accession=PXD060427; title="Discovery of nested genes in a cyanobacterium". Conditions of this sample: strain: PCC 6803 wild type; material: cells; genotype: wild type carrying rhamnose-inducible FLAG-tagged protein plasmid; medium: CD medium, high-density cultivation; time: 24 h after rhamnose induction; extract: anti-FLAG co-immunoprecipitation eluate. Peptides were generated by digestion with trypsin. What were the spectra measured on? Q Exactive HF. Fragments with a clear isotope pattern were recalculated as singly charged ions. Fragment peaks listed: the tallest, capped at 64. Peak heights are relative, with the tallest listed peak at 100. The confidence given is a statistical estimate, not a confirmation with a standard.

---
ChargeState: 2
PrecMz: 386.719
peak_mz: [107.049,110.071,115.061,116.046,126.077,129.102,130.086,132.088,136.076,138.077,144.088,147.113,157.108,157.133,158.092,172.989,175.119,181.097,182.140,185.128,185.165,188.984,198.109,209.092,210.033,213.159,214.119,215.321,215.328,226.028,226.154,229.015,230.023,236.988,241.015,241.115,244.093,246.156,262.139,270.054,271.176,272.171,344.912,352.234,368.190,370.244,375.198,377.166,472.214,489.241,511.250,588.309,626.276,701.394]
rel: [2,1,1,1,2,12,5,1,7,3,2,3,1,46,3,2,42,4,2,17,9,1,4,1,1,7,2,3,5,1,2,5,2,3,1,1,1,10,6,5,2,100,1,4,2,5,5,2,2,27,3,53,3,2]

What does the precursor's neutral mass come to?
771.423 Da, the result of (m/z minus 1.00728) times 2.

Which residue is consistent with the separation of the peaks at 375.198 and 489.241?
Observed difference: 114.043. Matching residue: asparagine (N). Residue mass: 114.043.

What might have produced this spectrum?
ALVNEAR
Match confidence: 0.99

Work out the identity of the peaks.
588.31 -> y5 | 157.13 -> a2 | 175.12 -> y1 | 489.24 -> y4 | 185.13 -> b2 | 246.16 -> y2 | 185.17 -> LV-CO internal | 213.16 -> LV internal | 375.20 -> y3 | 158.09 -> y1-NH3 | 472.21 -> y4-NH3 | 701.39 -> y6 | 214.12 -> VN internal | 157.11 -> y1-H2O | 244.09 -> NE internal

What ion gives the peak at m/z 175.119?
m/z 175.119 corresponds to y1, i.e. the last residue (R), charge 1+.